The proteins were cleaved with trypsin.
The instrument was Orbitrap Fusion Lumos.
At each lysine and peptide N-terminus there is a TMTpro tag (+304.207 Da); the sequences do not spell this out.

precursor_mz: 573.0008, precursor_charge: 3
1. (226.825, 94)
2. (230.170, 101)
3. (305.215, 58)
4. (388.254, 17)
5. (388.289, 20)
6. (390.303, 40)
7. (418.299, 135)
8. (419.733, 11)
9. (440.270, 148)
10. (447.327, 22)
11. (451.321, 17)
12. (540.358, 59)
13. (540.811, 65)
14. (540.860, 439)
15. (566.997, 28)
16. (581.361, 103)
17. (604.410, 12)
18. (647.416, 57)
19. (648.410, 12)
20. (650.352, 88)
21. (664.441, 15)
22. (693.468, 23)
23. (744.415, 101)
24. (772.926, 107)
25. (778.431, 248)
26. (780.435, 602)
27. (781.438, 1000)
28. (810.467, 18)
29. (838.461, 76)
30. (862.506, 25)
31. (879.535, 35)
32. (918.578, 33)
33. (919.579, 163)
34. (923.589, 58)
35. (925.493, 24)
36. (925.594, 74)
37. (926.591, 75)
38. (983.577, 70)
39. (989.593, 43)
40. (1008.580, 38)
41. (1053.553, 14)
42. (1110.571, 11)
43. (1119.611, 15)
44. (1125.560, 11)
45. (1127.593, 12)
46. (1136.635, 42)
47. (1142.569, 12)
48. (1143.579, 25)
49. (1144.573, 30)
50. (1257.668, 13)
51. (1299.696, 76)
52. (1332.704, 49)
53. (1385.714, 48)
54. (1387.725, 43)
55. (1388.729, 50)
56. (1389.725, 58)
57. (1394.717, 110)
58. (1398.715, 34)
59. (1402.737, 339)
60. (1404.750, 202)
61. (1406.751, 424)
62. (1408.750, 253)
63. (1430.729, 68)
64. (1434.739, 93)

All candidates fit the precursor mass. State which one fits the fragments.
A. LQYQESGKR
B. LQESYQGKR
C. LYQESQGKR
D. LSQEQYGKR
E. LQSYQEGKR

Choice C, LYQESQGKR. b and y ions that find a matching peak: 7 for A, 7 for B, 13 for C, 6 for D and 6 for E.

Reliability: confident
Fragment ions: 305.22 (tag ion); 390.30 (a1); 418.30 (b1); 440.27 (y5(2+)); 567.00 (precursor-18(3+)); 581.36 (b2); 647.42 (y3-17); 650.35 (y8(2+)); 664.44 (y3); 810.47 (a4); 838.46 (b4); 862.51 (y5-17); 879.54 (y5); 925.49 (b5); 1008.58 (y6); 1053.55 (b6); 1110.57 (b7); 1119.61 (y7-17); 1136.64 (y7); 1299.70 (y8)